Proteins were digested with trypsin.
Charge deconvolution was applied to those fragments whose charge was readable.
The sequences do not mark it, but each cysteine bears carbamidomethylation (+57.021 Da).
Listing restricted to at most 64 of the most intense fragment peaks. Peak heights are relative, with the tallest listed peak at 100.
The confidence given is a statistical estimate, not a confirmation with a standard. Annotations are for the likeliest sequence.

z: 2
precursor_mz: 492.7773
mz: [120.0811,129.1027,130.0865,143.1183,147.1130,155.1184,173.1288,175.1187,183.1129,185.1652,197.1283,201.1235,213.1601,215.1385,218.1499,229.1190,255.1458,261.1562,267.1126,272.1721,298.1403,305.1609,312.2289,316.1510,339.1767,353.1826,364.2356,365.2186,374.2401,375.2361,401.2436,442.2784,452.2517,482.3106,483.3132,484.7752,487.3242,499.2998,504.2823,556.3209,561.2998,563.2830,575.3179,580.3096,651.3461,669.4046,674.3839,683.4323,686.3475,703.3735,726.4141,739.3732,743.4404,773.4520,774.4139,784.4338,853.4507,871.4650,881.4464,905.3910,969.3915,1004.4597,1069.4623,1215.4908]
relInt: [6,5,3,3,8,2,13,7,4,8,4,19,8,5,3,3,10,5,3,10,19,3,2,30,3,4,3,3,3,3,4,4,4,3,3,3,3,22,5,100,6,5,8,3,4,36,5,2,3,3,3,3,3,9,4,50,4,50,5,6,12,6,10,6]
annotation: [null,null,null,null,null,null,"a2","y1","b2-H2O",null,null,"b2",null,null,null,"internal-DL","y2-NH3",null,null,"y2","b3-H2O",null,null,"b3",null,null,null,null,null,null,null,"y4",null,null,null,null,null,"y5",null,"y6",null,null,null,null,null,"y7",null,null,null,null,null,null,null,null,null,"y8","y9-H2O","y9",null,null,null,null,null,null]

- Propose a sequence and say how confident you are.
  - LSDLGGGIPR [99%]